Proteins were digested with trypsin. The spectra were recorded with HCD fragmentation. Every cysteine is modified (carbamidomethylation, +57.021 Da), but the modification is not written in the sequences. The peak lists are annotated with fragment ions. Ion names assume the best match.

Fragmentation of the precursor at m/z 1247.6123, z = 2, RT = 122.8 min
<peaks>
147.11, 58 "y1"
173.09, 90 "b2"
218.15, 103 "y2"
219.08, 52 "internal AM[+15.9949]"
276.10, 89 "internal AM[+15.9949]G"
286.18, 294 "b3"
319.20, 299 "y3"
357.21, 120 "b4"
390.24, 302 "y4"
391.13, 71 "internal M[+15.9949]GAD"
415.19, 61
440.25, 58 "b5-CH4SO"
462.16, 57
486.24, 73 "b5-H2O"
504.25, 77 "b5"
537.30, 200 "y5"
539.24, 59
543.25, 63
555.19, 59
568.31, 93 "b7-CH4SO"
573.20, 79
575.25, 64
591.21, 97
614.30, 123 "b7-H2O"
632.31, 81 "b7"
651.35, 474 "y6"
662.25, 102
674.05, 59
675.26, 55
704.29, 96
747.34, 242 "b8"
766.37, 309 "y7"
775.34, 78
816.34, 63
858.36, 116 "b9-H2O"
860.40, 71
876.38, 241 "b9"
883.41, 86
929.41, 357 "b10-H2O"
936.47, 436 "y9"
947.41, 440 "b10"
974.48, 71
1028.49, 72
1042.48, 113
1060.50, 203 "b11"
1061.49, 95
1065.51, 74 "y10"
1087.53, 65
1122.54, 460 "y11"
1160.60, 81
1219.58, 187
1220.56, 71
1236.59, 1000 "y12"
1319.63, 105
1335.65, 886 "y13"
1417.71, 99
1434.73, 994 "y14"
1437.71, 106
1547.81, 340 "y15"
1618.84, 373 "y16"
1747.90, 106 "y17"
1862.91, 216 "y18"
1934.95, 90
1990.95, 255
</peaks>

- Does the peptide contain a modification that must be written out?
  Yes. Mods: oxidation on M5.

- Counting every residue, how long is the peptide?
  Peptide length = 25 residues.

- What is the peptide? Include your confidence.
  TALAM[+15.9949]GADEAIVVNGEGLDNFATAK (very high)

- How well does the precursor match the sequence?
  The calculated m/z is 1247.6101, so the error is +1.7 ppm.